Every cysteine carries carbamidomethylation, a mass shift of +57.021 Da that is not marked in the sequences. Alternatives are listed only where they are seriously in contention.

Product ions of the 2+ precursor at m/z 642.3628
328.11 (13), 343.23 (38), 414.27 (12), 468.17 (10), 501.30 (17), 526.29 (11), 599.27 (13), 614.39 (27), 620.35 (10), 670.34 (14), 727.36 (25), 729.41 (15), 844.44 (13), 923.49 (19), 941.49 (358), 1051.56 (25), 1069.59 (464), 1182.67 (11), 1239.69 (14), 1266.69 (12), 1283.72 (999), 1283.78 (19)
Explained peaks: 414.27 y4, 501.30 y5 +S, 614.39 y6 +I, 729.41 y7 +D, 844.44 y8 +D, 1069.59 y10 +KP, 1182.67 y11 +I, 343.23 b3 +TIK, 670.34 b6 +PDD, 941.49 b9 +ISA, 526.29 y10-H2O^2+, 923.49 b9-H2O, 1283.72 prec, 328.11 internal PDD, 599.27 internal PDDISA
Likeliest peptide: TIKPDDISAPVK, 0.99
Modified residues: none
Calculated monoisotopic mass: 1282.7133 Da
Bond coverage: 9 of 11
Precursor neutral mass: 1282.711 Da
Termini: one end was not made by the enzyme

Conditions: Derived from Caulobacter vibrioides NA1000. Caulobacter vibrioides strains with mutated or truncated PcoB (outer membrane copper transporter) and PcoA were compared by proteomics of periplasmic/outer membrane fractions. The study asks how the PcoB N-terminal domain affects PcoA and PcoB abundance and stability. Conditions of this sample: strain: NA1000; medium: PYE. Proteins were digested with trypsin. Run on timsTOF Pro.